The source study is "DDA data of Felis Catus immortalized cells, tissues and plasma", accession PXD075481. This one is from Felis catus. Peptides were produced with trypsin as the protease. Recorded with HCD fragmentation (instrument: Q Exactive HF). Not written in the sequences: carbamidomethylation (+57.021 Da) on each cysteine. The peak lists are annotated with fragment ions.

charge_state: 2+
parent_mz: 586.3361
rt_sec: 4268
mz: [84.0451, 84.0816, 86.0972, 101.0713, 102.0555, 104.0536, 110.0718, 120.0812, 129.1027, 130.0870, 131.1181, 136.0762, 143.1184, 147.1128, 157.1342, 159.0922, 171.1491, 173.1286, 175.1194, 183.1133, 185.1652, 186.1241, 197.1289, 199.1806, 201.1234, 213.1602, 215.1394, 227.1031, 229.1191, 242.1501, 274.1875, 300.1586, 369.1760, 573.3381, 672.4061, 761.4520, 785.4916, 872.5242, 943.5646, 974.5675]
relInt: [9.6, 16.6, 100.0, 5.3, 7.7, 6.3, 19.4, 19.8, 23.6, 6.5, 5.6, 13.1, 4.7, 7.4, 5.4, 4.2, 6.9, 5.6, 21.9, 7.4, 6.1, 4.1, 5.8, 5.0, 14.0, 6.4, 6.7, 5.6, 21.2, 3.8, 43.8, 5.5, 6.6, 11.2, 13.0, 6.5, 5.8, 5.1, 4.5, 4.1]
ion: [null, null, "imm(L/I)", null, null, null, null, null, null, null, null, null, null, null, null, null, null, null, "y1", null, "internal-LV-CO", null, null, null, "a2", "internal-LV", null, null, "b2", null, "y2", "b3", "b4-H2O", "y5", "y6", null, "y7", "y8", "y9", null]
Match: LDASLVIADVR
Confidence: confident, 99%
Runners-up: none
Bond coverage: 7 of 10
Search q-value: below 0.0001
From protein: Hyaluronan and proteoglycan link protein 2 (HAPLN2, A0ABI7WR14)
Residues: 110-120
Organism: Felis catus
Neutral mass: 1170.658 Da